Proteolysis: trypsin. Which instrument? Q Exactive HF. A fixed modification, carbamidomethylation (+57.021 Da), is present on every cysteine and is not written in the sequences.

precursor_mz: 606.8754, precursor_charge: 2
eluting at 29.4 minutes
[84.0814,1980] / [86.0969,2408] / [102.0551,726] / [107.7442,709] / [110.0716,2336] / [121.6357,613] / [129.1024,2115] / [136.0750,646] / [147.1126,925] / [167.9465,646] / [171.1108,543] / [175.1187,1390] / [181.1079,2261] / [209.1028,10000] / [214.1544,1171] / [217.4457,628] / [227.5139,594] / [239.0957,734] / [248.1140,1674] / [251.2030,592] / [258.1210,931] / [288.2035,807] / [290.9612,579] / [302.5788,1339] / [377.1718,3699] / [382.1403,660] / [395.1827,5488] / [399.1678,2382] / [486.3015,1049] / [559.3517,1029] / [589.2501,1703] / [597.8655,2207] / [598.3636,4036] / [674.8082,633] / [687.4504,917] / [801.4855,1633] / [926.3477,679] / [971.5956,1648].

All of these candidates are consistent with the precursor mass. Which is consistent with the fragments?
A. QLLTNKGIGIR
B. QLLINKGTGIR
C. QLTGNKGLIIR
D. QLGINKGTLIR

QLGINKGTLIR, listed as D. How many b and y ions does each candidate match? 4 for A, 4 for B, 4 for C and 7 for D.

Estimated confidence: 0.99
Fragment matches: 175.1187: y1, 288.2035: y2, 559.3517: y5, 687.4504: y6, 801.4855: y7, 971.5956: y9, 486.3015: y9 2+, 214.1544: a2, 597.8655: parent-H2O 2+, 598.3636: parent-NH3 2+, 84.0814: immonium K-NH3, 86.0969: immonium L/I